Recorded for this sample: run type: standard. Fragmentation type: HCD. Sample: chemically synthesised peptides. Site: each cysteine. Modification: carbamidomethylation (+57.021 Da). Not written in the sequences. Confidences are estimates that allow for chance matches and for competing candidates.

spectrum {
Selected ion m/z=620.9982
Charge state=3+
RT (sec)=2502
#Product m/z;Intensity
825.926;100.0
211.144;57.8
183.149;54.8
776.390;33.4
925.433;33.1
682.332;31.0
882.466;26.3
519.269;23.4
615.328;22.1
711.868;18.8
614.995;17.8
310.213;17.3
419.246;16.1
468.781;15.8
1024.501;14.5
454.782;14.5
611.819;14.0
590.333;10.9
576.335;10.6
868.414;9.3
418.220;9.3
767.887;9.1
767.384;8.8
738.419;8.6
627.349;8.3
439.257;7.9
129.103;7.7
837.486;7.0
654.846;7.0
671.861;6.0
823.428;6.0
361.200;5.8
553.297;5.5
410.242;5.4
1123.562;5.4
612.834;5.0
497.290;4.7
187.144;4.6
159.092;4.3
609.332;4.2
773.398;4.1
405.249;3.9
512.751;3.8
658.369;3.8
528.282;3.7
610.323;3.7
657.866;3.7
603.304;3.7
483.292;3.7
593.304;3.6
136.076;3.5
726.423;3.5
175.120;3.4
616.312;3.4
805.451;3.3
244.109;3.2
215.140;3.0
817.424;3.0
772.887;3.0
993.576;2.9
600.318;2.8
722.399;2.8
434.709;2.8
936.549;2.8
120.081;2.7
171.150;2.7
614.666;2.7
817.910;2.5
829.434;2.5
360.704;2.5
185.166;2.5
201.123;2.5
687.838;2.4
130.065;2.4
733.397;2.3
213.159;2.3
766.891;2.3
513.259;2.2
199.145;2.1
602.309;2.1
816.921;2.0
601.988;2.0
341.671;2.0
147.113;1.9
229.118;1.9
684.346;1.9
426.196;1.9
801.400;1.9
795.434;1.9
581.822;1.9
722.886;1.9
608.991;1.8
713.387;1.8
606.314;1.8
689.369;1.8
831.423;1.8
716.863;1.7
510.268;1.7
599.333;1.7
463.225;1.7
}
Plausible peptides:
1. PLVENGKVVGWYTGWR (confident)
Modifications: none | Formula: C88H129N23O22 | Error: +2.4 ppm
Annotated peaks: 825.926 y14²⁺ | 211.144 b2 | 183.149 a2 | 776.390 y13²⁺ | 925.433 y7 | 682.332 y5 | 882.466 y15²⁺ | 519.269 y4 | 615.328 prec-NH3³⁺ | 711.868 y12²⁺ | 614.995 prec-H2O³⁺ | 310.213 b3 | 419.246 b8²⁺ | 468.781 b9²⁺ | 1024.501 y8 | 590.333 b11²⁺ | 868.414 y6 | 418.220 y3 | 767.887 y13-H2O²⁺ 13C | 767.384 y13-H2O²⁺ | 738.419 b7 | 439.257 b4 | 837.486 b8 | 654.846 y11²⁺ | 671.861 b12²⁺ | 361.200 y2 | 553.297 b5 | 410.242 b8-H2O²⁺ | 1123.562 y9 | 497.290 b10²⁺ | 159.092 immonium W | 512.751 y8²⁺ | 610.323 b6 | 136.076 immonium Y | 175.120 y1 | 244.109 internal-GW | 817.424 y14-H2O²⁺ 13C | 993.576 b10 | 434.709 y6²⁺ | 936.549 b9 | 171.150 internal-VV-CO | 360.704 b7-H2O²⁺ | 185.166 internal-LV-CO | 201.123 internal-VE-CO | 213.159 internal-LV | 199.145 internal-VV | 816.921 y14-H2O²⁺ | 341.671 y5²⁺ | 229.118 internal-VE | 426.196 y6-NH3²⁺ | 581.822 b11-NH3²⁺ | 713.387 b13-H2O²⁺ | 463.225 y7²⁺